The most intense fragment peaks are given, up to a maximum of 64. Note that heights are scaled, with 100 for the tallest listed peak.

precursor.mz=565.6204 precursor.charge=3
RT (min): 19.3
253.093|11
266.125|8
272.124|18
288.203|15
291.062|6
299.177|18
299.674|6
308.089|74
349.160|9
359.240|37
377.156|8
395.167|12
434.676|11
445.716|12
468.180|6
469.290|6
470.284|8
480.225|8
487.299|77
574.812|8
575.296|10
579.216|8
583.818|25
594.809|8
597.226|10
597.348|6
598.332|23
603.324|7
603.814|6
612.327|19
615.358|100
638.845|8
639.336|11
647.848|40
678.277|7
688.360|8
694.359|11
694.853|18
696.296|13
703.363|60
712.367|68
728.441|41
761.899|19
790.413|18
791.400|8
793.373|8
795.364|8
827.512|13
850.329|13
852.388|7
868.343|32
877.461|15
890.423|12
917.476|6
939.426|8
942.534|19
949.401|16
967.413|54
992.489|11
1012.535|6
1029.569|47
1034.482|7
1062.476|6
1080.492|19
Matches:
1) N[Deamidated]GVEAGHSDVLQQAIR	99%
Molecular formula: C70H115N23O26; Bonds covered: 14 of 15; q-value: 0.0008; Observed mass: 1693.839 Da; Residues whose order the peaks leave open: I15-R16
Matched peaks: 288.203 -> y_2, 359.240 -> y_3, 487.299 -> y_4, 615.358 -> y_5, 728.441 -> y_6, 827.512 -> y_7, 942.534 -> y_8, 1029.569 -> y_9, 583.818 -> y_10++, 612.327 -> y_11++, 647.848 -> y_12++, 712.367 -> y_13++, 761.899 -> y_14++, 790.413 -> y_15++, 272.124 -> b_3, 868.343 -> b_9, 434.676 -> b_9++, 967.413 -> b_10, 1080.492 -> b_11, 469.290 -> y_4-H2O, 598.332 -> y_5-NH3, 1012.535 -> y_9-NH3, 574.812 -> y_10-H2O++, 603.324 -> y_11-H2O++, 603.814 -> y_11-NH3++, 638.845 -> y_12-H2O++, 639.336 -> y_12-NH3++, 703.363 -> y_13-H2O++, 850.329 -> b_9-H2O, 949.401 -> b_10-H2O, 1062.476 -> b_11-H2O, 266.125 -> internal-AGH, 395.167 -> internal-EAGH

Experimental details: Organism of origin: Myxococcus xanthus. Sample conditions: material: cells; treatment: biotin 100 µM and cephalexin 35 µg/ml; time: 4 h; medium: 1% CTT liquid medium; extract: streptavidin enrichment of biotinylated proteins, on-bead tryptic digest. Peptides were generated by digestion with trypsin. Fragmentation was carried out by HCD, with Orbitrap Exploris 480 as the instrument.